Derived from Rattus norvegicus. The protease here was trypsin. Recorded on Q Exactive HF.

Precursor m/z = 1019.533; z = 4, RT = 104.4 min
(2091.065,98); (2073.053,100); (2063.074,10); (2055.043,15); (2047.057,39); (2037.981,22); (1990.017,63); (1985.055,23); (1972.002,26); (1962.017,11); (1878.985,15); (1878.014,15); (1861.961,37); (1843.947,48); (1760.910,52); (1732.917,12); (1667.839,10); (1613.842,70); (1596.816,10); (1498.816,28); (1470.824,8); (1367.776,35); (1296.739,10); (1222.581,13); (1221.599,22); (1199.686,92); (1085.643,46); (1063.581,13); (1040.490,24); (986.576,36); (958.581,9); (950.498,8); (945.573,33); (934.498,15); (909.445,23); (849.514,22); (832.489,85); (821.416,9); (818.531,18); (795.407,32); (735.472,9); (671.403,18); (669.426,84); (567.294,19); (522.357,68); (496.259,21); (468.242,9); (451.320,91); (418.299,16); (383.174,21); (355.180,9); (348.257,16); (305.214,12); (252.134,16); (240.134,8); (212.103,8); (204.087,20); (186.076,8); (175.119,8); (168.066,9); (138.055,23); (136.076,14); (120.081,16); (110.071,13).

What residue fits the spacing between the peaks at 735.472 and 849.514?
They sit 114.042 apart, and that matches asparagine (N) (residue mass 114.043).

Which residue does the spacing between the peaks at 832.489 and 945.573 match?
The separation is 113.084, consistent with leucine or isoleucine (L/I) at residue mass 113.084.

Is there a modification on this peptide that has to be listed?
Yes, modified as follows: a TMTpro tag on the N-terminus and a TMTpro tag on K31.

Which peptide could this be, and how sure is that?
{"[TMTpro]-LGFINHVNPAMDFTQTPPGMLALDNMLYFAK[TMTpro]": 0.99}

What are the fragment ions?
imm. H 110.071, imm. F 120.081, imm. Y 136.076, internal NP 212.103, internal PPG 252.134, cleaved tag 305.214, internal PPGM 383.174, b1 418.299, y1 451.320, internal PPGML 496.259, y2 522.357, internal PPGMLA 567.294, y3 669.426, b4 735.472, y4 832.489, b5 849.514, y5 945.573, a6 958.581, b6 986.576, b7 1085.643, b8 1199.686, b9 1296.739, b10 1367.776, a11 1470.824, b11 1498.816, b12-NH3 1596.816, b12 1613.842, a13 1732.917, b13 1760.910, b14-H2O 1843.947, b14 1861.961, a15 1962.017, b15-H2O 1972.002, y15 1985.055, b15 1990.017, a16 2063.074, b16-H2O 2073.053, b16 2091.065

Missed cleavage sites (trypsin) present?
No, none.

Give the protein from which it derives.
Engulfment and cell motility 1 (Elmo1, G8CYZ7), residues 374 to 404.

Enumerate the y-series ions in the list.
y1, y2, y3, y4, y5 and y15.

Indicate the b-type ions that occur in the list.
b1, b4, b5, b6, b7, b8, b9, b10, b11, b12, b13, b14, b15 and b16.